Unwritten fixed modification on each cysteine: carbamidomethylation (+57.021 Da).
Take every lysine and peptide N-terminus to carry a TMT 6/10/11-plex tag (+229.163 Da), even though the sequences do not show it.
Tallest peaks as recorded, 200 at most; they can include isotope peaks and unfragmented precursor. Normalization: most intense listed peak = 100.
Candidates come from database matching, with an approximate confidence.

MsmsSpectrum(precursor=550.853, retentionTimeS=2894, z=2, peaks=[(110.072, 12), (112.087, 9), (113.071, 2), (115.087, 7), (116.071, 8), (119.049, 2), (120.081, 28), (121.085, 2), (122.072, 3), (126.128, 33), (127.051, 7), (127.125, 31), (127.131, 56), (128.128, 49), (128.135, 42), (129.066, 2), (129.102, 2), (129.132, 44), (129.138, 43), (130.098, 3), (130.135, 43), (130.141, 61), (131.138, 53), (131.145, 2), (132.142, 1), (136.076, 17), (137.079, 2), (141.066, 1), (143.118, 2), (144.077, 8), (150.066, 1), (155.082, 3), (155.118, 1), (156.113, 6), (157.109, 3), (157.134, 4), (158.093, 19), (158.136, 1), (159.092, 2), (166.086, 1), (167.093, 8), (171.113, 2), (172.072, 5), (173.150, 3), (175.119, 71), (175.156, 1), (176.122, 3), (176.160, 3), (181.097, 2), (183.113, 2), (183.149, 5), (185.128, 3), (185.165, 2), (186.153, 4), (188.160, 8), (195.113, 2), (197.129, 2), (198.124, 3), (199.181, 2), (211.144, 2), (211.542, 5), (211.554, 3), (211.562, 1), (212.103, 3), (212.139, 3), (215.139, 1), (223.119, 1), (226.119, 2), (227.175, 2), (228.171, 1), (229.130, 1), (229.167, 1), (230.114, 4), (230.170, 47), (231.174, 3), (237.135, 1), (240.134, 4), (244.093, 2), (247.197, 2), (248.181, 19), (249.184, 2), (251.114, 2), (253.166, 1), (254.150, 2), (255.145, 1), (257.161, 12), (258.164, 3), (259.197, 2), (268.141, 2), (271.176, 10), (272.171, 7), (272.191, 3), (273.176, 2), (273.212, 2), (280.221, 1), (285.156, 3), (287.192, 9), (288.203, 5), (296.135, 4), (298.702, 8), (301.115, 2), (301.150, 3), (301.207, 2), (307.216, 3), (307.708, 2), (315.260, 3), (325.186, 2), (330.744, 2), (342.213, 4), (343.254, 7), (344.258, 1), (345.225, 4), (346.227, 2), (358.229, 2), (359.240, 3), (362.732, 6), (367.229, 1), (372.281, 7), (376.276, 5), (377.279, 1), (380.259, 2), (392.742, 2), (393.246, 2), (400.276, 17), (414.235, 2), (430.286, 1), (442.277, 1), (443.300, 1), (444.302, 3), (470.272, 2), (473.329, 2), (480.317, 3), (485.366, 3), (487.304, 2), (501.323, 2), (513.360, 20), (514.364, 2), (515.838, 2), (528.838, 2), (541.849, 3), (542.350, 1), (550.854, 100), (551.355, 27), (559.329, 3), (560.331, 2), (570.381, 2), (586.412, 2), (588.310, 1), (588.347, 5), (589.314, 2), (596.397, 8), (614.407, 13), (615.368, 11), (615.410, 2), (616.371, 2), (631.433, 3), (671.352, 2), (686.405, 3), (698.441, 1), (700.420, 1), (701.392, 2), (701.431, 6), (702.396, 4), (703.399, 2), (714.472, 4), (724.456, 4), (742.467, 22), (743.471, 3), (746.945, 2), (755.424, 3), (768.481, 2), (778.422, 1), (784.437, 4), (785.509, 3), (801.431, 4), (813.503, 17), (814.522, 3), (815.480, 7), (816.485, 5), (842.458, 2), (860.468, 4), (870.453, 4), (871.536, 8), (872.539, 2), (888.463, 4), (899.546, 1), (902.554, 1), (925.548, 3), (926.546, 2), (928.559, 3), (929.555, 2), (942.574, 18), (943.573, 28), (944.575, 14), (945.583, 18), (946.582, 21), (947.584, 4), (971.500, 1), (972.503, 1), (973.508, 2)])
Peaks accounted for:
mz,ion
112.087,Imm-R-NH3
126.128,reporter ion
127.125,reporter ion
127.131,reporter ion
128.128,reporter ion
128.135,reporter ion
129.132,reporter ion
129.138,reporter ion
130.135,reporter ion
130.141,reporter ion
131.138,reporter ion
131.145,reporter ion
132.142,reporter ion M+1
157.109,y1-H2O+
158.093,y1-NH3+
175.119,y1+
176.122,y1+ M+1
230.170,whole tag
231.174,whole tag M+1
259.197,a1+
271.176,y2-NH3+
287.192,b1+
288.203,y2+
301.150,internal-TQA
342.213,y3-NH3+
359.240,y3+
372.281,a2+
400.276,b2+
414.235,internal-LTQA
470.272,y4-NH3+
485.366,a3+
487.304,y4+
513.360,b3+
514.364,b3+ M+1
541.849,precursor-H2O++
542.350,precursor-H2O++ M+1
550.854,precursor++
551.355,precursor++ M+1
586.412,a4+
588.347,y5+
596.397,b4-H2O+
614.407,b4+
615.410,b4+ M+1
701.431,y6+
714.472,a5+
724.456,b5-H2O+
742.467,b5+
743.471,b5+ M+1
785.509,a6+
813.503,b6+
814.522,y7+
Putative peptide: GLLTQALR
Est. probability: 0.99
Modified residues: only the fixed ones
Cleavages seen: 7 of 7
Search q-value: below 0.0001
Protein: D-3-phosphoglycerate dehydrogenase (Synpcc7942_1501, Q31N38)
Protein positions: 390-397
Species: Synechococcus elongatus
Measured neutral mass: 1099.691 Da

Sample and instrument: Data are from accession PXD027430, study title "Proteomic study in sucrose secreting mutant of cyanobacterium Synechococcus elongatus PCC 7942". This sample is of Synechococcus elongatus PCC 7942 = FACHB-805 origin. Experimental condition: strain: PCC 7942. The peptides come from proteins digested with trypsin. Instrument for these spectra: Q Exactive HF.